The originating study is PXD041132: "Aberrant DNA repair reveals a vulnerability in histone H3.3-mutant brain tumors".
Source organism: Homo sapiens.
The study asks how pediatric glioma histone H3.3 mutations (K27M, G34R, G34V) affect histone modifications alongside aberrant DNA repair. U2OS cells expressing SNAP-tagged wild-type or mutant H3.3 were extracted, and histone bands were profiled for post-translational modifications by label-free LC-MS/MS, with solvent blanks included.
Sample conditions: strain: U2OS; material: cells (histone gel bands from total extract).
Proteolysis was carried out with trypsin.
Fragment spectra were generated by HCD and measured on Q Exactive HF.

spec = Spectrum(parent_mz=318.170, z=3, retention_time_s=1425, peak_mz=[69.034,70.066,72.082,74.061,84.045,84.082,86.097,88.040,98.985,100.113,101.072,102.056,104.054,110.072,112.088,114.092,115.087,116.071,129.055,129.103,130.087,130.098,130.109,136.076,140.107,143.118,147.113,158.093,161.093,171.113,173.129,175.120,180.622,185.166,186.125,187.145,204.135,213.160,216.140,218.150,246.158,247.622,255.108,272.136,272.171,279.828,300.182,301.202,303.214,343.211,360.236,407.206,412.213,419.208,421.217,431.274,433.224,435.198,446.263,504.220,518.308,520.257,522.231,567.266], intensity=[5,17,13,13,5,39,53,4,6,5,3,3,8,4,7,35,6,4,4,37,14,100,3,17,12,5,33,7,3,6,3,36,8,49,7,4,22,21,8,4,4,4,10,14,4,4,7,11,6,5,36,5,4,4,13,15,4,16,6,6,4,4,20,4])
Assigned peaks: 175.120 y1 +R, 303.214 y2 +K, 360.236 y3 +G, 180.622 y3++, 431.274 y4 +A, 216.140 y4++, 518.308 y5 +S, 279.828 y7+++ +RY, 272.136 b2 +DR, 435.198 b3 +Y, 522.231 b4 +S, 158.093 y1-NH3, 343.211 y3-NH3, 255.108 b2-NH3, 504.220 b4-H2O, 88.040 a1, 407.206 a3, 84.082 imm K-NH3, 112.088 imm R-NH3, 136.076 imm Y
Proposed sequence: DRYSAGKR
ID confidence: 0.99
Modifications: none; Monoisotopic mass: 951.4886 Da; Explained intensity: 32%; Backbone bonds with an ion: 7 of 7; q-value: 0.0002; From protein: Probable ATP-dependent RNA helicase DDX5 (DDX5, P17844); Position in protein: 495-502; Precursor neutral mass: 951.488 Da